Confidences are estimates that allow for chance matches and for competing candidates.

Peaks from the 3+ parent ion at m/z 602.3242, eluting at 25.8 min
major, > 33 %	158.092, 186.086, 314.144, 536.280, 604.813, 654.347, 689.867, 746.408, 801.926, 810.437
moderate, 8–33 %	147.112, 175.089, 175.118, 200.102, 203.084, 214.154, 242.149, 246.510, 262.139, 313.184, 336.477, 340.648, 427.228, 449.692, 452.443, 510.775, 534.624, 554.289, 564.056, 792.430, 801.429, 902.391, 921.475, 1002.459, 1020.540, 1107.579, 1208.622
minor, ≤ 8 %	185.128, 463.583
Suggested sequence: (+57.02)-GAQLAVTSVEQKPYTR
ID confidence: favoured
Neutral mass: 1803.951 Da
Peak identities: 175.12 -> y1; 536.28 -> y4; 792.43 -> y6; 921.48 -> y7; 1020.54 -> y8; 510.78 -> y8++; 1107.58 -> y9; 554.29 -> y9++; 1208.62 -> y10; 604.81 -> y10++; 654.35 -> y11++; 689.87 -> y12++; 746.41 -> y13++; 810.44 -> y14++; 186.09 -> b2; 314.14 -> b3; 427.23 -> b4; 801.43 -> y14-H2O++; 801.93 -> y14-NH3++; 158.09 -> a2; 185.13 -> int(LA); 200.10 -> int(AQ); 214.15 -> int(QL-CO); 242.15 -> int(QL); 313.18 -> int(AQL)

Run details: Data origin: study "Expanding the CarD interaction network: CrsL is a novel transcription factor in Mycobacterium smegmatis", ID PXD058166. Sample species: Mycolicibacterium smegmatis. Sample details: material: cells; genotype: CarD-FLAG; treatment: anhydrotetracycline induction; dose: 1 ng/mL anhydrotetracycline; time: exponential phase (6 h); medium: Middlebrook 7H9 with 0.2% glycerol and 0.05% Tween 80; extract: anti-FLAG immunoprecipitation eluate. Proteins were cut into peptides with trypsin. Instrument used: Orbitrap Fusion Lumos. Fragmentation used: HCD.